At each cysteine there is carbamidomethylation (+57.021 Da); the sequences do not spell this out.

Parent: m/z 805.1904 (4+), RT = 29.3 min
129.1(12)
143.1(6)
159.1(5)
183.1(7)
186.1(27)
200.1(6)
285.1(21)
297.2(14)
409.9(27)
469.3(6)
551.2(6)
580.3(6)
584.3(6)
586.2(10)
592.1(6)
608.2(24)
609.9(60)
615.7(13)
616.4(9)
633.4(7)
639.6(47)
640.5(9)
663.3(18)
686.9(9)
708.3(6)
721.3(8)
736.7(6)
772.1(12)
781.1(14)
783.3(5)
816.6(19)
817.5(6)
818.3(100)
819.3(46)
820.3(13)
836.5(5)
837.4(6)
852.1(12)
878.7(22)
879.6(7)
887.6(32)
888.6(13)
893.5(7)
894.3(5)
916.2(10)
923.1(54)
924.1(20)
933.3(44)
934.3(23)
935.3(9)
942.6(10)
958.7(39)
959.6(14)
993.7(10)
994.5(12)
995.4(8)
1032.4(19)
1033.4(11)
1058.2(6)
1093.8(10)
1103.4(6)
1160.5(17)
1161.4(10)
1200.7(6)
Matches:
* ANVPAKPLFEVLKPPATAAAAGAVDPLGGMTSR (99%)
Modified residues: none
Chemical formula: C144H237N39O42S
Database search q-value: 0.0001
Measured neutral mass: 3216.732 Da
Stretches of unproven order: A1-N2, P4-V11, L12-T17, G29-R33
Peak identities:
  186.1 b2
  285.1 b3
  409.9 y8^2+
  551.2 y5
  584.3 b11^2+
  608.2 y6
  616.4 y13^2+
  639.6 b19^3+
  663.3 b20^3+
  686.9 b21^3+
  721.3 y7
  818.3 y8
  819.3 y8 M+1
  878.7 b17-H2O^2+
  887.6 b17^2+
  923.1 b18^2+
  933.3 y9
  934.3 y9 M+1
  958.7 b19^2+
  994.5 b20^2+
  1032.4 y10
  1033.4 y10 M+1
  1058.2 b22^2+
  1093.8 b23^2+
  1103.4 y11
  1160.5 y12
  1161.4 y12 M+1
  1200.7 b25^2+

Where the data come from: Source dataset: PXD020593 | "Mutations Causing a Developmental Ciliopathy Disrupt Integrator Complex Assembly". Organisms in this study: Drosophila melanogaster and Homo sapiens. Sample conditions: strain: S2. Proteins were subjected to digestion with trypsin. The peptides were measured on Orbitrap Fusion. Fragment masses are of low resolution, good to about 0.5 m/z.